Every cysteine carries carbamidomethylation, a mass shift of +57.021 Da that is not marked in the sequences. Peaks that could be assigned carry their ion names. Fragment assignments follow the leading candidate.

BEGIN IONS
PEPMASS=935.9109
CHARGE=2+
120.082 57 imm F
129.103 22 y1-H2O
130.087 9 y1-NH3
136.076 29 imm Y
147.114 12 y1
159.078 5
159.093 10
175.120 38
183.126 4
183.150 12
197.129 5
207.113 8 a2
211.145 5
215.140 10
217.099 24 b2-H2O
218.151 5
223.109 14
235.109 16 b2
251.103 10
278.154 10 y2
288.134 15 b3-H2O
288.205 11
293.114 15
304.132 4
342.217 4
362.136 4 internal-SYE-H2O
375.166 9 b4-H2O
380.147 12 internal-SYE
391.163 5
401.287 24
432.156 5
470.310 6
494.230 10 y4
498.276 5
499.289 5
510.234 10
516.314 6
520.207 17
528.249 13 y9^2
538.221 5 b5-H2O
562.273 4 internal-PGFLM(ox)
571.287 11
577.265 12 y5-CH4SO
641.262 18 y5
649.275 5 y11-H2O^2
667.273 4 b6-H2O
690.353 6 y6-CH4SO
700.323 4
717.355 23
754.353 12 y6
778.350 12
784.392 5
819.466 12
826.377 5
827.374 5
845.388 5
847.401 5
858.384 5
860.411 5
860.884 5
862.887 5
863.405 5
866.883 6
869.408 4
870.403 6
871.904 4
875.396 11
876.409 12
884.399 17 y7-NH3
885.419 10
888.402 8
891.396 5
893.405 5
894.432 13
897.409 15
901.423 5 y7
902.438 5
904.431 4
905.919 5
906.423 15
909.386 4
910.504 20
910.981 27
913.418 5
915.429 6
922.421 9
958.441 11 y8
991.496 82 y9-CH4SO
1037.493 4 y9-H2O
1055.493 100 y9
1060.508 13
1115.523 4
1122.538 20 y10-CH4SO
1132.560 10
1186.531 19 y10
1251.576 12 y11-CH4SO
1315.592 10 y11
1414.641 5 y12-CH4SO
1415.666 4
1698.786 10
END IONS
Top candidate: FSASYEMPGFLM(ox)SEMK
Confidence in the match: 0.98
Other contenders: none found
PTMs: oxidation on M12 | Formula: C83H123N17O26S3 | Theoretical neutral mass: 1869.7987 Da | Mass error: +4.5 ppm | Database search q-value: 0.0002 | Residues the ladder does not order: F1-S2, A3-Y5, S13-E14

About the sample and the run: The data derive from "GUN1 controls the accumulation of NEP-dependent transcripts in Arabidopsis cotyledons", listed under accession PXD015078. Taxonomy: Arabidopsis thaliana. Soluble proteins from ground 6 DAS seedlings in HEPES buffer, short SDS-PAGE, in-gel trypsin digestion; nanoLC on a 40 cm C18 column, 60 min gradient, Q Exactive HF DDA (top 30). Experimental condition: strain: Col-0; genotype: wild type; material: seedlings (cotyledons); treatment: none (no lincomycin); time: 6 days after sowing; extract: soluble protein fraction. enzyme=trypsin.